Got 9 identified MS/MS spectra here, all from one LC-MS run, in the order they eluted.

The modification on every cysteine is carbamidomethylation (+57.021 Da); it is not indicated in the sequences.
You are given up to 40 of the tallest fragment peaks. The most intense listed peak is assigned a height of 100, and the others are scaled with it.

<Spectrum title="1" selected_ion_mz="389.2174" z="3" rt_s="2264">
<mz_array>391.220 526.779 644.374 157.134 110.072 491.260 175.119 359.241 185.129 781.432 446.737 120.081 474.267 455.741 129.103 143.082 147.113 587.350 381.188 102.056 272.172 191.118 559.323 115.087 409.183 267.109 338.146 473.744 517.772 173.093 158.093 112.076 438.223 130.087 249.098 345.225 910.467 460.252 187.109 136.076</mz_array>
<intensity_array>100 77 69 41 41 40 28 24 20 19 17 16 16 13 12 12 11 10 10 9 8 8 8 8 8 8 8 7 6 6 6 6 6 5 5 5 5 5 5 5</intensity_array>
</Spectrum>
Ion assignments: 175.12 = y1 +R, 359.24 = y3 +LA, 474.27 = y4 +D, 587.35 = y5 +I, 644.37 = y6 +G, 781.43 = y7 +H, 391.22 = y7^2+, 910.47 = y8 +E, 455.74 = y8^2+, 491.26 = y9^2+ +A, 526.78 = y10^2+ +A, 185.13 = b2 +LA, 158.09 = y1-NH3, 446.74 = y8-H2O^2+, 517.77 = y10-H2O^2+, 157.13 = a2, 115.09 = int(AA-CO), 143.08 = int(AA), 249.10 = int(EH-H2O), 267.11 = int(EH), 338.15 = int(AEH), 409.18 = int(AAEH), 102.06 = imm E, 110.07 = imm H
Peptide call: LAAEHGIDLAR, probability 99%
Molecular formula: C50H84N16O16
Bonds covered: 9 of 10
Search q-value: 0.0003

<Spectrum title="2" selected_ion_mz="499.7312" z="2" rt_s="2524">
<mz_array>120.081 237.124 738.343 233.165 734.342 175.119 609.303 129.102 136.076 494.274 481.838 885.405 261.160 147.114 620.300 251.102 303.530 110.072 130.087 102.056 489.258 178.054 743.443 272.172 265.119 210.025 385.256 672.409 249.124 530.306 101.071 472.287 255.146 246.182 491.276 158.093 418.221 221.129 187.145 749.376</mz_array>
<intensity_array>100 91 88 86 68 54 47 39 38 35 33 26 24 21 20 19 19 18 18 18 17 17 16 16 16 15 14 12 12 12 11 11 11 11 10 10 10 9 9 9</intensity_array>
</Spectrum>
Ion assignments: 175.12 = y1 +R, 418.22 = y3 +GW, 489.26 = y4 +A, 620.30 = y5 +M, 734.34 = y6 +N, 265.12 = b2 +TY, 158.09 = y1-NH3, 237.12 = a2, 136.08 = imm Y
Peptide call: TYNMAGWR, probability 99%
Molecular formula: C44H63N13O12S
Bonds covered: 5 of 7
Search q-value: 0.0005

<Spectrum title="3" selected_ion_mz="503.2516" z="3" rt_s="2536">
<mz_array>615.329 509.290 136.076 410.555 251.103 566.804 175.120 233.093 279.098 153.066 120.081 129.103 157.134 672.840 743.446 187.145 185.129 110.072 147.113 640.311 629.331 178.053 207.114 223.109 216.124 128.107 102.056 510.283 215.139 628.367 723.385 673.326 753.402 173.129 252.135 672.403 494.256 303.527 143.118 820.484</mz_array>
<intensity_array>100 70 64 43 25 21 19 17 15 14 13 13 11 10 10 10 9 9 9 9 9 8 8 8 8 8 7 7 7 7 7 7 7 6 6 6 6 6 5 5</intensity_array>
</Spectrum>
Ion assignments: 175.12 = y1 +R, 509.29 = y8^2+, 566.80 = y9^2+ +D, 615.33 = y10^2+ +P, 410.56 = y10^3+, 672.84 = y11^2+ +D, 279.10 = b2 +YD, 629.33 = y5-H2O, 251.10 = a2, 187.15 = int(TL-CO), 215.14 = int(TL), 102.06 = imm E, 136.08 = imm Y
Peptide call: YDPDTRLEETLR, probability 90%
Molecular formula: C64H102N18O24
Bonds covered: 5 of 11
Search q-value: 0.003

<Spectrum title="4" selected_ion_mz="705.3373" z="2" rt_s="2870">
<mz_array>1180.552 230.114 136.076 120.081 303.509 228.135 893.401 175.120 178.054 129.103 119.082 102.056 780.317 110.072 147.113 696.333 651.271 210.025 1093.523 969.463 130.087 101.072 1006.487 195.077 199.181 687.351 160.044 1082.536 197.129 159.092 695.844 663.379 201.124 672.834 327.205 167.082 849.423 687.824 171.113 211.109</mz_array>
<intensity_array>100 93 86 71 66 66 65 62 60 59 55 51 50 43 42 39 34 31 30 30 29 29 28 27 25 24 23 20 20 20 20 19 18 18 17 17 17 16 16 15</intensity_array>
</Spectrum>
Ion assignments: 175.12 = y1 +R, 651.27 = y5, 780.32 = y6 +E, 893.40 = y7 +L, 1006.49 = y8 +L, 1093.52 = y9 +S, 1180.55 = y10 +S, 230.11 = b2 +TQ, 696.33 = precursor-H2O^2+, 101.07 = imm Q, 102.06 = imm E
Peptide call: TQSSLLESMEER, probability 99%
Molecular formula: C56H96N16O24S
Bonds covered: 7 of 11
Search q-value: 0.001

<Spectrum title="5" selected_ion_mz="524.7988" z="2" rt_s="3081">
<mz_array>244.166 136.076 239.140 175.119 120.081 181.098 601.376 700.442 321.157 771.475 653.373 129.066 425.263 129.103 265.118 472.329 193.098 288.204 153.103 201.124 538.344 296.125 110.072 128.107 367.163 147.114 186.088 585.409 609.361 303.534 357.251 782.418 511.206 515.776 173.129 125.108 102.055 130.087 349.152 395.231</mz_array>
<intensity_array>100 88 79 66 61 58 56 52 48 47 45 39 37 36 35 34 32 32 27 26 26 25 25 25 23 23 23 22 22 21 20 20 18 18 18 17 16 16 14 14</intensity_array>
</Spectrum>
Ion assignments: 147.11 = y1 +K, 244.17 = y2 +P, 357.25 = y3 +L, 601.38 = y5 +IM, 700.44 = y6 +V, 129.07 = b2 +AG, 186.09 = b3 +G, 349.15 = b4 +Y, 129.10 = y1-H2O, 130.09 = y1-NH3, 321.16 = a4, 136.08 = imm Y
Peptide call: AGGYVIMLPK, probability 99%
Molecular formula: C49H81N11O12S
Bonds covered: 7 of 9
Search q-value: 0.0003

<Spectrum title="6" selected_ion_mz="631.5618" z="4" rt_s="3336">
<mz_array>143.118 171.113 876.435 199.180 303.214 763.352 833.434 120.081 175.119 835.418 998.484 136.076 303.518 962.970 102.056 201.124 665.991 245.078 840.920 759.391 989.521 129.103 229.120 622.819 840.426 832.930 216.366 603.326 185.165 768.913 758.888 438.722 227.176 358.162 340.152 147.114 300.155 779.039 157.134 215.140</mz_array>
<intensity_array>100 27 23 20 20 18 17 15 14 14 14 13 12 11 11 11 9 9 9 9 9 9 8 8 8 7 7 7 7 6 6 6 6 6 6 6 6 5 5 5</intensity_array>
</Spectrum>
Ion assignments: 175.12 = y1 +R, 303.21 = y2 +K, 603.33 = y5 +NAD, 763.35 = y6 +C, 876.44 = y7 +L, 438.72 = y7^2+, 989.52 = y8 +I, 758.89 = y12^2+, 840.43 = y13^2+ +Y, 962.97 = y15^2+ +NM, 998.48 = y16^2+ +A, 665.99 = y16^3+, 171.11 = b2 +GI, 300.16 = b3 +E, 143.12 = a2, 199.18 = int(II-CO), 201.12 = int(DI-CO), 227.18 = int(II), 229.12 = int(DI), 245.08 = int(ED), 340.15 = int(IED-H2O), 358.16 = int(IED), 102.06 = imm E, 136.08 = imm Y, 759.39 = y12^2+ 13C
Peptide call: GIEDIANMYHYNIILCNADKR, probability 99%
Molecular formula: C109H171N31O34S2
Bonds covered: 12 of 20
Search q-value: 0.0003

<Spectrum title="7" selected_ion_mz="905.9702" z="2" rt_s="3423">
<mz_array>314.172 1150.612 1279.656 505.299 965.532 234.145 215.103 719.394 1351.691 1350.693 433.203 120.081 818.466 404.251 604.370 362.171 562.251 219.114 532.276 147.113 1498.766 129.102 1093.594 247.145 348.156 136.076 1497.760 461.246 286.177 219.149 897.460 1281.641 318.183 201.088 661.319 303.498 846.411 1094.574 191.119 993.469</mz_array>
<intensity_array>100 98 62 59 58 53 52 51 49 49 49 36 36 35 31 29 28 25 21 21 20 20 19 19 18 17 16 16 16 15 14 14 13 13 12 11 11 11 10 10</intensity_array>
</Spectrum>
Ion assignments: 147.11 = y1 +K, 234.15 = y2 +S, 404.25 = y4 +GI, 505.30 = y5 +T, 604.37 = y6 +V, 719.39 = y7 +D, 818.47 = y8 +V, 965.53 = y9 +F, 1093.59 = y10 +Q, 1150.61 = y11 +G, 1279.66 = y12 +E, 1350.69 = y13 +A, 1497.76 = y14 +F, 215.10 = b2 +VD, 314.17 = b3 +V, 532.28 = b5 +FA, 661.32 = b6 +E, 993.47 = b9 +GQF, 129.10 = y1-H2O, 286.18 = a3, 897.46 = precursor-NH3^2+, 191.12 = int(FA-CO), 201.09 = int(AE), 219.11 = int(FA), 219.15 = int(VF-CO), 247.15 = int(VF), 318.18 = int(VFA), 348.16 = int(FAE), 362.17 = int(DVF), 120.08 = imm F, 1351.69 = y13 13C, 1498.77 = y14 13C
Peptide call: VDVFAEGQFVDVTGISK, probability 99%
Molecular formula: C82H127N19O27
Bonds covered: 14 of 16
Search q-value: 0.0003

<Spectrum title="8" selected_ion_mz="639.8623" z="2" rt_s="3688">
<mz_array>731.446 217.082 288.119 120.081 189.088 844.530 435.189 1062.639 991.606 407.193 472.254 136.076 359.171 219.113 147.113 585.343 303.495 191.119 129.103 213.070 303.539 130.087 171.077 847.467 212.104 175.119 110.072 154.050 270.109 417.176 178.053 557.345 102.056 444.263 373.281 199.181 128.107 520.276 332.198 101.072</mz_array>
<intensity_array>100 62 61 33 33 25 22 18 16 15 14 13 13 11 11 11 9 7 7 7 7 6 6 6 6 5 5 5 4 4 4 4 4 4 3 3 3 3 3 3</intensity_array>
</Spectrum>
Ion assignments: 147.11 = y1 +K, 373.28 = y3 +LL, 731.45 = y6 +PNF, 844.53 = y7 +I, 991.61 = y8 +F, 1062.64 = y9 +A, 217.08 = b2 +SE, 288.12 = b3 +A, 435.19 = b4 +F, 129.10 = y1-H2O, 130.09 = y1-NH3, 270.11 = b3-H2O, 417.18 = b4-H2O, 189.09 = a2, 407.19 = a4, 191.12 = int(AF-CO), 212.10 = int(PN), 219.11 = int(AF), 332.20 = int(AFI), 359.17 = int(PNF), 472.25 = int(FIPN), 585.34 = int(PNFLL), 102.06 = imm E, 120.08 = imm F
Peptide call: SEAFIPNFLLK, probability 99%
Molecular formula: C62H95N13O16
Bonds covered: 6 of 10
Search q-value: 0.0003

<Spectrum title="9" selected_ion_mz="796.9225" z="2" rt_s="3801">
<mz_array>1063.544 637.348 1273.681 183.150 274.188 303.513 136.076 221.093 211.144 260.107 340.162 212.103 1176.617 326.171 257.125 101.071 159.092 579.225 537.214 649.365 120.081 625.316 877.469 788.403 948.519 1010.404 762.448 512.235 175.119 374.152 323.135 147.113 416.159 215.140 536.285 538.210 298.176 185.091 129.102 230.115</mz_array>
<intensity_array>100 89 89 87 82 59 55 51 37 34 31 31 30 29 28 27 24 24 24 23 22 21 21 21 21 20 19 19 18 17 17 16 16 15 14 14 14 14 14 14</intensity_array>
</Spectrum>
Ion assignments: 175.12 = y1 +R, 274.19 = y2 +V, 536.29 = y4 +FD, 649.37 = y5 +I, 762.45 = y6 +L, 877.47 = y7 +D, 948.52 = y8 +A, 1063.54 = y9 +D, 1176.62 = y10 +I, 1273.68 = y11 +P, 637.35 = y11^2+, 221.09 = b2 +YG, 788.40 = precursor-NH3^2+, 183.15 = int(PI-CO), 211.14 = int(PI), 326.17 = int(PID), 512.24 = int(PIDAD), 625.32 = int(PIDADL), 120.08 = imm F, 136.08 = imm Y
Peptide call: YGVPIDADLIFDVR, probability 99%
Molecular formula: C74H113N17O22
Bonds covered: 11 of 13
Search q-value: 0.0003

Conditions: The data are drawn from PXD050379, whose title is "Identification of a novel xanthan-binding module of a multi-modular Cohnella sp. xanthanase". The sample originates from Cohnella sp. Experimental condition: strain: 56 VKM B-36720; genome: JAZDQE000000000; material: culture supernatant (secretome); extract: in-gel tryptic digest. The proteins had been digested by trypsin. Run on Q Exactive HF, fragmented with HCD.